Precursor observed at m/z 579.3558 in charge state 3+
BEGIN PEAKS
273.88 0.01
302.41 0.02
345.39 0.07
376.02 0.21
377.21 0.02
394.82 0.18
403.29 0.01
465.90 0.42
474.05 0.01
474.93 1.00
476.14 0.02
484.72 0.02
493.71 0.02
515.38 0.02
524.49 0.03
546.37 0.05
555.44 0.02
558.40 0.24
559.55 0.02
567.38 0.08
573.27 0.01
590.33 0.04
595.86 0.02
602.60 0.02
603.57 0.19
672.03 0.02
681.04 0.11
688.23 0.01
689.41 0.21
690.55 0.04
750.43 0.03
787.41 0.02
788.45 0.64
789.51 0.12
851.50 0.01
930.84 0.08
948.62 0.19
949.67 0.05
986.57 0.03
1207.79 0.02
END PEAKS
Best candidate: (+229.16)-FVNVVPTFGK(+42.01)K(+229.16)
How sure: 0.99
Molecular formula: C78[13C]8H136N16[15N]2O19
Intensity explained: 92%
Cleavages seen: 8 of 10
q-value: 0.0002
Taxon: Homo sapiens
Fragment annotation:
y(3)(2+): 302.41
b(4)(2+): 345.39
y(4)(2+): 376.02
b(5)(2+): 394.82
y(6)-H2O(2+): 465.90
y(6)(2+): 474.93
b(7)-H2O(2+): 484.72
y(7)(2+): 524.49
y(2): 546.37
b(8)-H2O(2+): 558.40
b(8)(2+): 567.38
b(3): 590.33
y(3): 603.57
b(10)(2+): 681.04
b(4): 689.41
b(4) 13C: 690.55
y(4): 750.43
b(5): 788.45
b(5) 13C: 789.51
y(5): 851.50
y(6): 948.62
y(6) 13C: 949.67
b(7): 986.57

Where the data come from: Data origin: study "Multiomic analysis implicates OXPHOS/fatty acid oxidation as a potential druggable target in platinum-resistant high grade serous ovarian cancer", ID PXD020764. The biological material was derived from Homo sapiens. Sample conditions: material: cells; health: high grade serous ovarian cancer; extract: acetyl-lysine peptide enrichment (acetylome); multiplexed conditions: cell line pairs (platinum-sensitive and resistant), carboplatin 8 h, 24 h or vehicle, plus bridge channel. The proteins were cleaved with trypsin. Run on Orbitrap Fusion, fragmented with CID. Fragment tolerance: 0.5 m/z.